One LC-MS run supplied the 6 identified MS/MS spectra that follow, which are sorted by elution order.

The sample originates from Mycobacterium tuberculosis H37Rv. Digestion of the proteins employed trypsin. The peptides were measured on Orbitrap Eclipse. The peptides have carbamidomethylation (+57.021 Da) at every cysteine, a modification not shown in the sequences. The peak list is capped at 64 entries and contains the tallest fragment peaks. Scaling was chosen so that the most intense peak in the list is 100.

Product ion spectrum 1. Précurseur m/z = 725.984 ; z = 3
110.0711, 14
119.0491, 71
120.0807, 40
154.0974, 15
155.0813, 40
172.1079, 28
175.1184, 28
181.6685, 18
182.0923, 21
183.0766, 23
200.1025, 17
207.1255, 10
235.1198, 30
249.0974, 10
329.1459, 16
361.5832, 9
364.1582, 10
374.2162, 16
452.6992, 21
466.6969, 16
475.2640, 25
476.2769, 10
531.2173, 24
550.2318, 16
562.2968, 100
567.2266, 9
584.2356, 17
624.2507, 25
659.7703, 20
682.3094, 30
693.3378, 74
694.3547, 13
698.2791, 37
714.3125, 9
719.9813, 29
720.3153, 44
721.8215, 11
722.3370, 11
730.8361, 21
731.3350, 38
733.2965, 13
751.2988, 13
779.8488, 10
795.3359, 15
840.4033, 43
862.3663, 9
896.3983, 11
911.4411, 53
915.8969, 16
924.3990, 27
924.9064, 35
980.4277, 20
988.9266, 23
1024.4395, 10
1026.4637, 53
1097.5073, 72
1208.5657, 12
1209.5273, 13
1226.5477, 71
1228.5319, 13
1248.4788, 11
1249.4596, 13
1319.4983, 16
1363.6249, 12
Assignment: QAEGTDNPHEADAFMSTAQR, probability 99%
Monoisotopic mass: 2174.9287 Da
Intensity explained: 75%
From protein: Uncharacterized protein (Rv0184, O07428)
Measured neutral mass: 2174.930 Da
Peak annotations: 110.0711 -> imm. H; 120.0807 -> imm. F; 172.1079 -> a2+; 175.1184 -> y1+; 182.0923 -> b2-H2O+; 183.0766 -> b2-NH3+; 200.1025 -> b2+; 207.1255 -> int PH-CO; 235.1198 -> int PH; 329.1459 -> b3+; 374.2162 -> y3+; 466.6969 -> b9-H2O++; 475.2640 -> y4+; 531.2173 -> b10-H2O++; 562.2968 -> y5+; 567.2266 -> b11-NH3++; 584.2356 -> b6-H2O+; 624.2507 -> b12-H2O++; 659.7703 -> b13-H2O++; 682.3094 -> y12++; 693.3378 -> y6+; 698.2791 -> b7-H2O+; 719.9813 -> precursor-H2O+++; 720.3153 -> precursor-NH3+++; 721.8215 -> y13-H2O++; 730.8361 -> y13++; 733.2965 -> b14-H2O++; 795.3359 -> b8-H2O+; 840.4033 -> y7+; 911.4411 -> y8+; 915.8969 -> y17-NH3++; 924.3990 -> y17++; 924.9064 -> y17++ isotope; 988.9266 -> y18++; 1024.4395 -> y19++; 1026.4637 -> y9+; 1097.5073 -> y10+; 1209.5273 -> y11-NH3+; 1226.5477 -> y11+; 1248.4788 -> b12-NH3+; 1319.4983 -> b13-NH3+; 1363.6249 -> y12+

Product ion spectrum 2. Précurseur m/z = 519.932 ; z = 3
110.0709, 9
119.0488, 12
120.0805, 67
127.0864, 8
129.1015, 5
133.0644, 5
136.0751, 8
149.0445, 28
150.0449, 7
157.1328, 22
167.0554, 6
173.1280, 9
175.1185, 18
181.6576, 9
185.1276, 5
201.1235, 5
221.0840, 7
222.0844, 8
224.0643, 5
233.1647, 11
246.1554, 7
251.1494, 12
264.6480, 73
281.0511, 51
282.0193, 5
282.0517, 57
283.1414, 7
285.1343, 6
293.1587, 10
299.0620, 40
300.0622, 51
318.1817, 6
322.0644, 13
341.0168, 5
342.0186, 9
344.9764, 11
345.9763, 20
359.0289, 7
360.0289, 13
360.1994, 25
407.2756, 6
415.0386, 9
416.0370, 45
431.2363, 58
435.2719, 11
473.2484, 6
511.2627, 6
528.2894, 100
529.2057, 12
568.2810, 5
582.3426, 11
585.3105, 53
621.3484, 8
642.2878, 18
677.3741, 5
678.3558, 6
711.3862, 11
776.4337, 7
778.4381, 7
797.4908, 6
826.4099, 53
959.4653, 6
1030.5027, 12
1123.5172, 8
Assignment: AILHFEDFGPANAR, probability 99%
Monoisotopic mass: 1556.7736 Da
Intensity explained: 53%
From protein: Putative malate oxidoreductase [NAD] (mez, P9WK25)
Measured neutral mass: 1556.774 Da
Peak annotations: 110.0709 -> imm. H; 120.0805 -> imm. F; 157.1328 -> a2+; 175.1185 -> y1+; 185.1276 -> b2+; 246.1554 -> y2+; 251.1494 -> int LH; 264.6480 -> y5++; 283.1414 -> int PAN; 285.1343 -> int HF; 293.1587 -> y6++; 360.1994 -> y3+; 407.2756 -> a4+; 431.2363 -> y4+; 435.2719 -> b4+; 511.2627 -> y5-NH3+; 528.2894 -> y5+; 529.2057 -> int HFED; 568.2810 -> y6-NH3+; 582.3426 -> b5+; 585.3105 -> y6+; 711.3862 -> b6+; 826.4099 -> b7+; 1030.5027 -> b9+; 1123.5172 -> y10+

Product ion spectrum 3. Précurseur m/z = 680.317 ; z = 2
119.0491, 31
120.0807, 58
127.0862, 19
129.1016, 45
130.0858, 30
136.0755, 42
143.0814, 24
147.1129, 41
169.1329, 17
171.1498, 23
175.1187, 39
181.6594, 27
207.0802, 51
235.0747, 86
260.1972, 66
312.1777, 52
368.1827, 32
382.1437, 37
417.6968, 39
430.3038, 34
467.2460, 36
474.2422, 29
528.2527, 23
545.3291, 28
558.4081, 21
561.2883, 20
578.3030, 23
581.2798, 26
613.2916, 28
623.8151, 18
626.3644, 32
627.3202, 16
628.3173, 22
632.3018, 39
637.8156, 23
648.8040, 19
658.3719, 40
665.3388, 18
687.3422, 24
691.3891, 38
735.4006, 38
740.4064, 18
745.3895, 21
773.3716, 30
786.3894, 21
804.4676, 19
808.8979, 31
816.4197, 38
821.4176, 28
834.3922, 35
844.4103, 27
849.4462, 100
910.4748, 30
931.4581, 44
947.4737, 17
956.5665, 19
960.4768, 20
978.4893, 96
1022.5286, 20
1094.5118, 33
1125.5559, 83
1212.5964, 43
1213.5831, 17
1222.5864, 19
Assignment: M(+15.99)SFRESRMSGR, probability 85%
Monoisotopic mass: 1358.6183 Da
Intensity explained: 25%
From protein: SRPBCC family protein (MT1970, Q7D7S7)
Measured neutral mass: 1358.619 Da
Peak annotations: 120.0807 -> imm. F; 175.1187 -> y1+; 207.0802 -> a2+; 235.0747 -> b2+; 382.1437 -> b3+; 474.2422 -> b4-CH4SO+; 960.4768 -> y8-H2O+; 978.4893 -> y8+; 1125.5559 -> y9+; 1212.5964 -> y10+
Likely interfering peptide: HIHDPYALYDALAQEER, 3+, precursor 681.00. Ions: 632.3018 -> y5+; 816.4197 -> y7+; 834.3922 -> b7+; 947.4737 -> b8+; 1094.5118 -> y9+

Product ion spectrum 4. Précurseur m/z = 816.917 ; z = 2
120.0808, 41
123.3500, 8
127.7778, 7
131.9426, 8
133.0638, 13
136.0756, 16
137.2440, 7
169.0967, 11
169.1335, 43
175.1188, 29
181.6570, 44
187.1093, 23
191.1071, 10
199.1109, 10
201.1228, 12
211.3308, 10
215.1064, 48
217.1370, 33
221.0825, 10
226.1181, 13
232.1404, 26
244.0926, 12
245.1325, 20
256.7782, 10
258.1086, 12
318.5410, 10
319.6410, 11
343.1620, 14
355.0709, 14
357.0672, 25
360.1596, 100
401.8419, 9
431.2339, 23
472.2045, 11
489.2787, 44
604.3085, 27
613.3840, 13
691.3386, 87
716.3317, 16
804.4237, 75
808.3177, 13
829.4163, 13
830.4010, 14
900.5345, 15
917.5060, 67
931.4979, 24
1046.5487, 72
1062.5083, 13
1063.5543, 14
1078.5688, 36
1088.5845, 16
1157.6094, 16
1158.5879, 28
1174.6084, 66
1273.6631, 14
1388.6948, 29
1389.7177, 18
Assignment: LMDVQELLSDSGIGR, probability 99%
Monoisotopic mass: 1631.8189 Da
Intensity explained: 53%
From protein: Chromosome partition protein Smc (smc, P9WGF3)
Measured neutral mass: 1631.819 Da
Peak annotations: 175.1188 -> y1+; 201.1228 -> int LS; 217.1370 -> a2+; 232.1404 -> y2+; 245.1325 -> b2+; 258.1086 -> int QE; 343.1620 -> int DVQ; 360.1596 -> b3+; 472.2045 -> int DVQE; 489.2787 -> y5+; 604.3085 -> y6+; 691.3386 -> y7+; 716.3317 -> b6+; 804.4237 -> y8+; 829.4163 -> b7+; 917.5060 -> y9+; 1046.5487 -> y10+; 1174.6084 -> y11+; 1388.6948 -> y13+

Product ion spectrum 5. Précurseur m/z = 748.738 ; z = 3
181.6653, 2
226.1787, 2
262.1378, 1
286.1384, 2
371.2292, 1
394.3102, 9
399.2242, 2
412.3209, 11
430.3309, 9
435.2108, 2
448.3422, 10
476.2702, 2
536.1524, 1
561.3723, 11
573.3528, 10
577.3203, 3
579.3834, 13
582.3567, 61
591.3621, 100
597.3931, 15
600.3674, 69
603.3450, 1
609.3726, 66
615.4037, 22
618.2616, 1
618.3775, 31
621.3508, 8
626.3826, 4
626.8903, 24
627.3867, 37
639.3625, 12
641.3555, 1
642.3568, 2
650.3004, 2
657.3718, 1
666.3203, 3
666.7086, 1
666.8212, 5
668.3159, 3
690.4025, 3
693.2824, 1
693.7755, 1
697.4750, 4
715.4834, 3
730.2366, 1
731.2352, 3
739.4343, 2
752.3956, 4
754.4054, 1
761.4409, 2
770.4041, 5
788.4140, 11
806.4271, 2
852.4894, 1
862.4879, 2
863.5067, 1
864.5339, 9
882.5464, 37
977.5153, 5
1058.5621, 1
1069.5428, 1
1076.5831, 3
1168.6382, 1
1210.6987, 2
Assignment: VADLVQLNSEVVDTALTTIDK, probability 90%
Monoisotopic mass: 2243.1897 Da
Intensity explained: 4%
From protein: Probable 1,4-alpha-glucan branching enzyme Rv3031 (Rv3031, P9WQ27)
Measured neutral mass: 2243.192 Da
Peak annotations: 262.1378 -> y2+; 286.1384 -> b3+; 371.2292 -> a4+; 399.2242 -> b4+; 476.2702 -> y4+; 577.3203 -> y5+; 690.4025 -> y6+; 739.4343 -> b7+; 761.4409 -> y7+; 862.4879 -> y8+; 977.5153 -> y9+; 1069.5428 -> b10+; 1076.5831 -> y10+

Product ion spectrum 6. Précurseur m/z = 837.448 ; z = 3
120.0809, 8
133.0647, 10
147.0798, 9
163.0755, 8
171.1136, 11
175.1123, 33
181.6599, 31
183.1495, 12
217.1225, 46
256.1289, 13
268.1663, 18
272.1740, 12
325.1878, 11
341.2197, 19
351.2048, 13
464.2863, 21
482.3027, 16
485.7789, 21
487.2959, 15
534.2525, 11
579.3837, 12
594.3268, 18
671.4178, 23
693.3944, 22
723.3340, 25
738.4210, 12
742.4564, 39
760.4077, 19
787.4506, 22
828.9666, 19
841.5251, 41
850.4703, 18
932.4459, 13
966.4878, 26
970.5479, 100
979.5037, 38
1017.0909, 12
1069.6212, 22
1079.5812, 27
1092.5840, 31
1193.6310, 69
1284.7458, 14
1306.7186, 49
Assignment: HTEILVDTGIM(+15.99)SGADIVAAIALGAR, probability 90%
Monoisotopic mass: 2509.3210 Da
Intensity explained: 24%
From protein: Putative L-lactate dehydrogenase (lldD, P9WND5)
Measured neutral mass: 2509.322 Da
Peak annotations: 487.2959 -> y5+; 594.3268 -> b5+; 671.4178 -> y7+; 693.3944 -> b6+; 742.4564 -> y8+; 841.5251 -> y9+; 966.4878 -> b9+; 1069.6212 -> y11+; 1079.5812 -> b10+; 1284.7458 -> y14+
Likely interfering peptide: TPGLLTIEDLAGYLAK, 2+, precursor 837.97. Ions: 256.1289 -> b3+; 850.4703 -> y8+; 979.5037 -> y9+; 1306.7186 -> y12+